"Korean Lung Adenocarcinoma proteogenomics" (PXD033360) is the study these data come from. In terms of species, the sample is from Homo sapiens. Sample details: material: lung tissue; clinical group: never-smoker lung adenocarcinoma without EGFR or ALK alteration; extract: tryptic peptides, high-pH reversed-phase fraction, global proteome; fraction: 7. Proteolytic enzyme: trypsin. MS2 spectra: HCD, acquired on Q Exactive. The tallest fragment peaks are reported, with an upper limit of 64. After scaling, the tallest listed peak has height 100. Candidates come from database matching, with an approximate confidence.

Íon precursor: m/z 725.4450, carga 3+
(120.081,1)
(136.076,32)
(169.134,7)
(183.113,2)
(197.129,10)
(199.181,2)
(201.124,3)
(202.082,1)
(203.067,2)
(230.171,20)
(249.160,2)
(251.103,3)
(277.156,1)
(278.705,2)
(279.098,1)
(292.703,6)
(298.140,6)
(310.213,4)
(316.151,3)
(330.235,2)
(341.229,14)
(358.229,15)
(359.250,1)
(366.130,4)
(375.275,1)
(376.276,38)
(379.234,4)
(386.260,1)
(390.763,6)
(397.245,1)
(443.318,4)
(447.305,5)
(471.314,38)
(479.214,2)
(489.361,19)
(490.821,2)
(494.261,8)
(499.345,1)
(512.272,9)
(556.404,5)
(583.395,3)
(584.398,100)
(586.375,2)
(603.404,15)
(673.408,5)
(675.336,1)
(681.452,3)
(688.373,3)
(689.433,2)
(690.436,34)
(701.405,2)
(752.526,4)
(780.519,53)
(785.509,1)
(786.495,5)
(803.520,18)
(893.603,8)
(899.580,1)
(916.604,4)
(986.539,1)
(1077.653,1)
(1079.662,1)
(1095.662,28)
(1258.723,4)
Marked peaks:
* 136.076 = Imm-Y
* 169.134 = PV-CO internal
* 183.113 = IS-H2O internal
* 197.129 = PV internal
* 201.124 = IS internal
* 202.082 = SN internal
* 203.067 = SD internal
* 230.171 = cleaved tag
* 249.160 = YL-CO internal
* 251.103 = DY-CO internal
* 277.156 = YL internal
* 279.098 = DY internal
* 298.140 = ISD-H2O internal
* 310.213 = IPV internal
* 316.151 = ISD internal
* 330.235 = a1
* 358.229 = b1
* 359.250 = y1-NH3
* 366.130 = SDY internal
* 376.276 = y1
* 397.245 = PVIS internal
* 443.318 = a2
* 471.314 = b2
* 479.214 = ISDY internal
* 489.361 = y2
* 512.272 = PVISD internal
* 556.404 = a3
* 584.398 = b3
* 586.375 = y3-NH3
* 603.404 = y3
* 673.408 = y4-NH3
* 675.336 = PVISDY internal
* 681.452 = b4
* 690.436 = y4
* 752.526 = a5
* 780.519 = b5
* 785.509 = y5-H2O
* 786.495 = y5-NH3
* 803.520 = y5
* 893.603 = b6
* 899.580 = y6-NH3
* 916.604 = y6
* 1077.653 = b8-H2O
* 1079.662 = y7
* 1095.662 = b8
* 1258.723 = b9
Rank 1: (+229.16)-QLIPVISDYLLSNLK(+229.16), 99%
PTMs: a TMT 6/10/11-plex tag on the N-terminus and a TMT 6/10/11-plex tag on K15; Chemical formula: C96[13C]8H174N20[15N]2O27; Theoretical neutral mass: 2173.3128 Da; Explained intensity: 89%; Bonds covered: 13 of 14; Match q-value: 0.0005; Residues the ladder does not order: S7-D8